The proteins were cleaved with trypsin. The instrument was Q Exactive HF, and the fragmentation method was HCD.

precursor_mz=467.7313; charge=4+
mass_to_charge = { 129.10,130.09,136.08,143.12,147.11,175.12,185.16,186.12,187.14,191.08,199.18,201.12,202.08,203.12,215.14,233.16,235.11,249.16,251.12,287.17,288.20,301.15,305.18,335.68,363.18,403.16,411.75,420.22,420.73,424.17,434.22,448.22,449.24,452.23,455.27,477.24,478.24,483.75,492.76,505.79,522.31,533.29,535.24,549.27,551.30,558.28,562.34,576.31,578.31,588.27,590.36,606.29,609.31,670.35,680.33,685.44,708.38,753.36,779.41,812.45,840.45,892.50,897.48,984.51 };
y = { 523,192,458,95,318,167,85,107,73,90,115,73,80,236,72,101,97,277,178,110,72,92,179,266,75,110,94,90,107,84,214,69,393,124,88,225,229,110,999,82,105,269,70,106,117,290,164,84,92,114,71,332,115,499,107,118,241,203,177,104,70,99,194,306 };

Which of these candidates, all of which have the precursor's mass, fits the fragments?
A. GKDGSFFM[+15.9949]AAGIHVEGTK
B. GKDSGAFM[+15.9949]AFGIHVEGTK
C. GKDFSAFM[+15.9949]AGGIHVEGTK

C = GKDFSAFM[+15.9949]AGGIHVEGTK. Compare the matched b and y ions: 10 for A, 10 for B and 17 for C.

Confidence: 99%
Fragment ions: 129.10 y(1)-H2O; 130.09 y(1)-NH3; 147.11 y(1); 186.12 b(2); 287.17 y(3)-H2O; 301.15 b(3); 305.18 y(3); 335.68 y(6)²⁺; 420.22 a(4); 420.73 y(8)²⁺; 434.22 y(4); 448.22 b(4); 449.24 y(9)²⁺; 533.29 y(5); 535.24 b(5); 549.27 y(11)-H2O²⁺; 558.28 y(11)²⁺; 588.27 b(6)-H2O; 606.29 b(6); 670.35 y(6); 753.36 b(7); 840.45 y(8); 897.48 y(9)